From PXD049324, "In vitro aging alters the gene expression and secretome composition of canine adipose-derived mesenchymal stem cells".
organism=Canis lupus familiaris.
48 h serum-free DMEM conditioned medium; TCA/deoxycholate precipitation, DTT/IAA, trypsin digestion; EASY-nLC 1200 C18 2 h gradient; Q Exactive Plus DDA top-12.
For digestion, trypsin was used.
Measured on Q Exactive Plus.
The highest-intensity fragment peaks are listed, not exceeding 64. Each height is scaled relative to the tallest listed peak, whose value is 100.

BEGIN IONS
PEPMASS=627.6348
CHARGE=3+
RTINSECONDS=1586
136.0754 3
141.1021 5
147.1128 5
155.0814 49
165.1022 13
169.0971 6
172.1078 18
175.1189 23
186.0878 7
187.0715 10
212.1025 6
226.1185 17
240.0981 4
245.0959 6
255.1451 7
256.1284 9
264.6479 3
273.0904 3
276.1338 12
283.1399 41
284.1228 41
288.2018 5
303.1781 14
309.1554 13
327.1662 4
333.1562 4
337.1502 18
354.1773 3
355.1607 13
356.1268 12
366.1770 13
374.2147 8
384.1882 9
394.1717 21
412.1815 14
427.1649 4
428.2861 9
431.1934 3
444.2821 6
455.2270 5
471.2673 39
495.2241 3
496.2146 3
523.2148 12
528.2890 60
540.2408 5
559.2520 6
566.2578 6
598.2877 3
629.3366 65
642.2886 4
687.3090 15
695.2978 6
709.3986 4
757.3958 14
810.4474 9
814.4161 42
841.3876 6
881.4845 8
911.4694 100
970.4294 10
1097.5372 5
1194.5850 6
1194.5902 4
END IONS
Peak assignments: 175.1189 y1 +R | 303.1781 y3 +GA | 374.2147 y4 +A | 471.2673 y5 +P | 528.2890 y6 +G | 264.6479 y6^2 | 629.3366 y7 +T | 757.3958 y8 +Q | 814.4161 y9 +G | 911.4694 y10 +P | 1097.5372 y12 +GE | 1194.5850 y13 +P | 276.1338 b2 +FQ | 333.1562 b3 +G | 687.3090 b7 | 841.3876 b9 +PG | 970.4294 b10 +E | 141.1021 int. PA-28 | 155.0814 int. GP | 169.0971 int. PA | 186.0878 int. QG | 187.0715 int. GE | 226.1185 int. GPA | 256.1284 int. TGP | 283.1399 int. QGP | 284.1228 int. GEP | 327.1662 int. TGPA | 354.1773 int. QGPA | 355.1607 int. PAGE | 384.1882 int. PGQT | 412.1815 int. EPGQ | 566.2578 int. PGEPGQ
Possible identities:
- FQGPAGEPGEPGQTGPAGAR, 0.99
PTMs: none; Chemical formula: C80H121N25O28; Bond coverage: 14 of 19; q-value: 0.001; Protein match: Collagen alpha-2(I) chain (COL1A2, O46392)